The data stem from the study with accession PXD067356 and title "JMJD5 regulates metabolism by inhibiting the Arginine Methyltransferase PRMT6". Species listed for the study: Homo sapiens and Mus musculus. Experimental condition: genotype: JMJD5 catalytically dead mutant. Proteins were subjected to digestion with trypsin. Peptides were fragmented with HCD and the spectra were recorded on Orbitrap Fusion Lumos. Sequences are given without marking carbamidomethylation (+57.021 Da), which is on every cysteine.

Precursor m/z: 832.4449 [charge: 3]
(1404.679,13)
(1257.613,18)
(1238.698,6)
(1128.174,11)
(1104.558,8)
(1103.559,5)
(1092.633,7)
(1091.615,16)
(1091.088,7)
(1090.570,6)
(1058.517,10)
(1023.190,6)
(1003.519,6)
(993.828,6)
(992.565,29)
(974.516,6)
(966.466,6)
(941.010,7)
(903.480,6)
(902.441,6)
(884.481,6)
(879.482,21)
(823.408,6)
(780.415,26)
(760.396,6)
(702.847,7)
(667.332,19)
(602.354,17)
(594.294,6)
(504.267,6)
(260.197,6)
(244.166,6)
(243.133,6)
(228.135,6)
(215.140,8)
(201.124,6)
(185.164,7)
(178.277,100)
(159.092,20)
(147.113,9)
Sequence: GAWSNVLRGMGGAFVLVLYDEIK
How sure: tentative, 50%
Could also be: GAWSNVLRGMGGAFVLVLYDELK, tentative, 50%
The sequence fits with Ile and with Leu.
Assignments under the best match: 147.113 y1, 159.092 imm W, 215.140 internal EI-CO, 243.133 internal EI, 260.197 y2, 504.267 y4, 667.332 y5, 702.847 b14^2, 780.415 y6, 879.482 y7, 884.481 b8, 941.010 y17^2, 992.565 y8, 1091.088 y20^2, 1238.698 y10, 1257.613 b13, 1404.679 b14